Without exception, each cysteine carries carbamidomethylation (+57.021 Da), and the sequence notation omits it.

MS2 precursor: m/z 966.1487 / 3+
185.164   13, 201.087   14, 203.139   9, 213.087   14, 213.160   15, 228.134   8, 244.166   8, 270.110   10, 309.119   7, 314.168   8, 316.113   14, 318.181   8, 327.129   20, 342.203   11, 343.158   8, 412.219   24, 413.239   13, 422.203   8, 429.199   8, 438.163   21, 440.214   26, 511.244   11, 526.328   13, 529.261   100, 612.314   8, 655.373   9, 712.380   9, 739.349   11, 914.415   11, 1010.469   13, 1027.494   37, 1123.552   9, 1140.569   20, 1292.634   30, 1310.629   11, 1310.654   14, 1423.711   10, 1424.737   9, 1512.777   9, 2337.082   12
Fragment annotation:
  185.164 a2
  201.087 int. EA
  203.139 y2
  213.087 int. PD
  213.160 b2
  228.134 int. GGL
  270.110 int. PDG
  314.168 int. EAL
  316.113 int. AED
  327.129 int. PDGG
  342.203 b3
  343.158 int. DGGL
  413.239 b4
  429.199 int. LAED
  440.214 int. PDGGL
  511.244 y6-H2O
  526.328 b5
  529.261 y6
  655.373 b6
  914.415 y10
  1010.469 b9-NH3
  1027.494 b9
  1123.552 b10-NH3
  1140.569 b10
  1310.654 b12-H2O
  1512.777 b14
Best hit: LVEALEENELTSLAEDLLGQAEPDGGLA
Probability: 0.90
PTMs: none | Molecular formula: C124H202N30O49 | Calculated mass: 2895.4237 Da | Share of listed intensity explained: 71% | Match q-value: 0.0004 | Observed mass: 2895.424 Da | Order not fixed by the main ion series: L1-V2, E7-E9, T11-A14, E15-L18, G19-E22, P23-G26, L27-A28

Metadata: This one is from Cricetulus griseus. Conditions of this sample: strain: CHO cells; material: cells; extract: membrane fraction. Proteolysis: trypsin. MS instrument: Q Exactive HF. Note that fragments of known charge are reported as if singly charged.